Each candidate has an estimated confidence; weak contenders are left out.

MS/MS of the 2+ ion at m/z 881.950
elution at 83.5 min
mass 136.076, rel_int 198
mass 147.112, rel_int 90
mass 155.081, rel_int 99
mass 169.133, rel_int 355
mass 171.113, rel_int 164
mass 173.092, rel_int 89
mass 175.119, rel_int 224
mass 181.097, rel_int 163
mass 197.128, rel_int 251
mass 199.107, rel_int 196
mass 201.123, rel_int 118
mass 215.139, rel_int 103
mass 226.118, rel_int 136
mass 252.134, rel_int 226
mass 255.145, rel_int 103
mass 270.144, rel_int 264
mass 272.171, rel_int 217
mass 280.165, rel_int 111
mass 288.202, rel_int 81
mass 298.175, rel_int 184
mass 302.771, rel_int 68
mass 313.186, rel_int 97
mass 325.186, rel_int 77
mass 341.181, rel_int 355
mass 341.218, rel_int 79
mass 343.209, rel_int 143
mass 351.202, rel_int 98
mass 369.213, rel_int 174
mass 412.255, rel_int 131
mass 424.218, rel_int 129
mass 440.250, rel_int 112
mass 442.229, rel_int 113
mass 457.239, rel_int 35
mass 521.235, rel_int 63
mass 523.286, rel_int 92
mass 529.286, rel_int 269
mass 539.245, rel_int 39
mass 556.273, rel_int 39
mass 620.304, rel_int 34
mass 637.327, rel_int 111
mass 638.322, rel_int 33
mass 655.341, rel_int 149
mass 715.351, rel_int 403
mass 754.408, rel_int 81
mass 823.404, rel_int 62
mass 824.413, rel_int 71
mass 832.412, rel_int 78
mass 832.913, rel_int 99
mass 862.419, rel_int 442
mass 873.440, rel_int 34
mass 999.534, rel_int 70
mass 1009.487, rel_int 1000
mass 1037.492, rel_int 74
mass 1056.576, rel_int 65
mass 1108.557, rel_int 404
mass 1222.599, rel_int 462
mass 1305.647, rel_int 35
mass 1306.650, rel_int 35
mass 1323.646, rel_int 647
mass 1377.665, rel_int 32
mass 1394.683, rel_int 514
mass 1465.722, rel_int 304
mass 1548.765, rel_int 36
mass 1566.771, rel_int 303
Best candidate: VPTAATNVFFGEWAPR
Reliability: high, 99%
Formula: C83H119N21O22; Cleavages seen: 14 of 15; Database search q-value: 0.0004; Observed mass: 1761.885 Da; Order not shown by the fragments: G11-E12
Fragment assignments: 155.08 is internal TA-H2O; 169.13 is a2; 171.11 is internal PT-CO; 173.09 is internal TA; 175.12 is y1; 181.10 is internal PT-H2O; 197.13 is b2; 199.11 is internal PT; 252.13 is internal PTA-H2O; 255.15 is y2-NH3; 270.14 is internal PTA; 272.17 is y2; 280.17 is b3-H2O; 298.18 is b3; 341.18 is internal PTAA; 341.22 is a4; 343.21 is y3; 351.20 is b4-H2O; 369.21 is b4; 412.26 is a5; 440.25 is b5; 442.23 is internal PTAAT; 523.29 is b6-H2O; 529.29 is y4; 556.27 is internal PTAATN; 637.33 is b7-H2O; 655.34 is b7; 715.35 is y6; 754.41 is b8; 823.40 is y15-H2O(2+); 832.41 is y15(2+); 832.91 is y15(2+) M+1; 862.42 is y7; 873.44 is precursor-NH3(2+); 1009.49 is y8; 1108.56 is y9; 1222.60 is y10; 1305.65 is y11-H2O; 1306.65 is y11-H2O M+1; 1323.65 is y11; 1377.67 is y12-NH3; 1394.68 is y12; 1465.72 is y13; 1548.77 is y14-H2O; 1566.77 is y14

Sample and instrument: The peptides come from proteins digested with trypsin. Spectra from Q Exactive.